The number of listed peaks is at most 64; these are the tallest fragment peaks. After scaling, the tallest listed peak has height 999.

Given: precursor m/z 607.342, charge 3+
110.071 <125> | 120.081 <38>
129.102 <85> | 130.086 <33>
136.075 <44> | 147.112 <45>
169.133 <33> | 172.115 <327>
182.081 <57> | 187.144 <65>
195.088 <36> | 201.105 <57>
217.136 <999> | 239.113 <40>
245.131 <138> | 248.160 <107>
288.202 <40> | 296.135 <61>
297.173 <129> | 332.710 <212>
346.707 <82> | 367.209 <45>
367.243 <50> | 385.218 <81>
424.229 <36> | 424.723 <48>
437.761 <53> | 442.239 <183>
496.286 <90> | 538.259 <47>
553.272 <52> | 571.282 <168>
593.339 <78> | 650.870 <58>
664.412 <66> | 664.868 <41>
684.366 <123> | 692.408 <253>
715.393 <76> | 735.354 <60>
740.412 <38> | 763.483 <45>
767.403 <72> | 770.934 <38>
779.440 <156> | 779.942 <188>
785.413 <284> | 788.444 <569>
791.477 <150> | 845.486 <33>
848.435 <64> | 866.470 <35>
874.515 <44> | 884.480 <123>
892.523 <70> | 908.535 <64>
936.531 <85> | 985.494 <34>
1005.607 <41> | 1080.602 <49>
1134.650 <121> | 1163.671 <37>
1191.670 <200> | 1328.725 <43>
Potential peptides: {"MLPLREPVVTLEGHTK": "almost certain"}
Modified residues: none; Elemental formula: C81H138N22O23S; Cleavages seen: 10 of 15; Source protein: Coronin-1A (CORO1A, P31146); Protein positions: 117-132; Species: Homo sapiens; Measured neutral mass: 1819.004 Da; Order not fixed by the main ion series: M1-L2, P3-E6, P7-V8
Assignments:
110.071 <125> <immonium H> | 120.081 <38> <?>
129.102 <85> <y1-H2O+> | 130.086 <33> <y1-NH3+>
136.075 <44> <?> | 147.112 <45> <y1+>
169.133 <33> <?> | 172.115 <327> <?>
182.081 <57> <?> | 187.144 <65> <?>
195.088 <36> <GH internal> | 201.105 <57> <?>
217.136 <999> <a2+> | 239.113 <40> <HT internal>
245.131 <138> <b2+> | 248.160 <107> <y2+>
288.202 <40> <?> | 296.135 <61> <GHT internal>
297.173 <129> <?> | 332.710 <212> <?>
346.707 <82> <?> | 367.209 <45> <y3-H2O+>
367.243 <50> <PLR internal> | 385.218 <81> <y3+>
424.229 <36> <y4-H2O+> | 424.723 <48> <?>
437.761 <53> <?> | 442.239 <183> <y4+>
496.286 <90> <PLRE internal> | 538.259 <47> <?>
553.272 <52> <y5-H2O+> | 571.282 <168> <y5+>
593.339 <78> <PLREP internal> | 650.870 <58> <?>
664.412 <66> <?> | 664.868 <41> <?>
684.366 <123> <y6+> | 692.408 <253> <PLREPV internal>
715.393 <76> <?> | 735.354 <60> <?>
740.412 <38> <b6+> | 763.483 <45> <?>
767.403 <72> <y7-H2O+> | 770.934 <38> <?>
779.440 <156> <y14-H2O++> | 779.942 <188> <y14-H2O++ iso1>
785.413 <284> <y7+> | 788.444 <569> <y14++>
791.477 <150> <?> | 845.486 <33> <?>
848.435 <64> <?> | 866.470 <35> <y8-H2O+>
874.515 <44> <?> | 884.480 <123> <y8+>
892.523 <70> <?> | 908.535 <64> <a8+>
936.531 <85> <b8+> | 985.494 <34> <?>
1005.607 <41> <?> | 1080.602 <49> <y10+>
1134.650 <121> <?> | 1163.671 <37> <?>
1191.670 <200> <?> | 1328.725 <43> <?>

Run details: Source organism: Homo sapiens. Sample details: clinical group: histologically normal; time: adult; material: CD8+ T cells; extract: basic reversed-phase peptide fractionation; method: basic reversed-phase fractionation, LTQ Orbitrap Elite; fraction: 22. How were the ions fragmented? By HCD.